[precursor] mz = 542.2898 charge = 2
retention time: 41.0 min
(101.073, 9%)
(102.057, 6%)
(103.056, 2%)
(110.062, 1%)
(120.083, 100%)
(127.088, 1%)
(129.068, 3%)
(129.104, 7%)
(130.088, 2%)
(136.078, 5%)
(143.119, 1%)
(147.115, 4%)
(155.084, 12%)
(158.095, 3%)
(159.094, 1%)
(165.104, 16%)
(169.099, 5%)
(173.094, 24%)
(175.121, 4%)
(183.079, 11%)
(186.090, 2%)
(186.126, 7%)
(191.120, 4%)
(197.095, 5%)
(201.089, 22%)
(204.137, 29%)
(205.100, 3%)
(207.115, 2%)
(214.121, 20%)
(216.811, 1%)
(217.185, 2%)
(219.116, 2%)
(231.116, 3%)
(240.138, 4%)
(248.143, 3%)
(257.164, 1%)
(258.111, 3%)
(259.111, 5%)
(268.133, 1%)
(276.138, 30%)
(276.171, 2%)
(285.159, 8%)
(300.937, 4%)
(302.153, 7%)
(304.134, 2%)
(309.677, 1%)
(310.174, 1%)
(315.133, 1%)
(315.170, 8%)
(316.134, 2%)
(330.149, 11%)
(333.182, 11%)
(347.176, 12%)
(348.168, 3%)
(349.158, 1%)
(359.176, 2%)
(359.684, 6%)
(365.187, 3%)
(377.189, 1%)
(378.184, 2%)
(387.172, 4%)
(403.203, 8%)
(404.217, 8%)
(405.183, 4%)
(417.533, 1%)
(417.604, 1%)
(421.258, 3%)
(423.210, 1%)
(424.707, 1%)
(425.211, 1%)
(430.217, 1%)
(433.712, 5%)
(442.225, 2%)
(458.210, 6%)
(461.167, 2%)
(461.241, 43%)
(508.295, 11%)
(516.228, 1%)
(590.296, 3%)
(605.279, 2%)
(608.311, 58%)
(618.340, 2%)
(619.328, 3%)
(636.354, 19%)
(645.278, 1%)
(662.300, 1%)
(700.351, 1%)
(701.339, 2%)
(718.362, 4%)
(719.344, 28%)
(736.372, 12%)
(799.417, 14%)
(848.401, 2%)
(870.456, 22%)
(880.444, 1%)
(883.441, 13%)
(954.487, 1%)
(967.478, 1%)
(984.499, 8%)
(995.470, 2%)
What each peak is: 175.121 (y1), 421.258 (y3), 508.295 (y4), 636.354 (y5), 799.417 (y6), 870.456 (y7), 984.499 (y8), 214.121 (b2), 285.159 (b3), 158.095 (y1-NH3), 618.340 (y5-H2O), 619.328 (y5-NH3), 309.677 (y5-H2O++), 967.478 (y8-NH3), 197.095 (b2-NH3), 268.133 (b3-NH3), 430.217 (b4-H2O), 186.126 (a2), 257.164 (a3), 349.158 (int NAY), 101.073 (imm Q), 120.083 (imm F), 136.078 (imm Y)
Peptide call: VNAYQSFVR [0.99]
Formula: C49H74N14O14; Calculated mass: 1082.5509 Da; Error: +13.1 ppm; Intensity explained: 33%; Bond coverage: 7 of 8; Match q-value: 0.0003; Order not fixed by the main ion series: F7-V8
Likely co-fragmented peptide: EAFQFGAEGK/2 at m/z 542.27, with 147.115 (y1), 201.089 (b2), 204.137 (y2), 333.182 (y3), 404.217 (y4), 461.241 (y5), 608.311 (y6), 736.372 (y7), 883.441 (y8)

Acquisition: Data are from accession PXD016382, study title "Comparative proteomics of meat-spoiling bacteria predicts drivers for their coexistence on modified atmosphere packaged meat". Conditions of this sample: material: bacterial cells; medium: meat simulation medium; time: exponential growth phase. Digested with trypsin. Peptides were fragmented with HCD and the spectra were recorded on Q Exactive HF-X.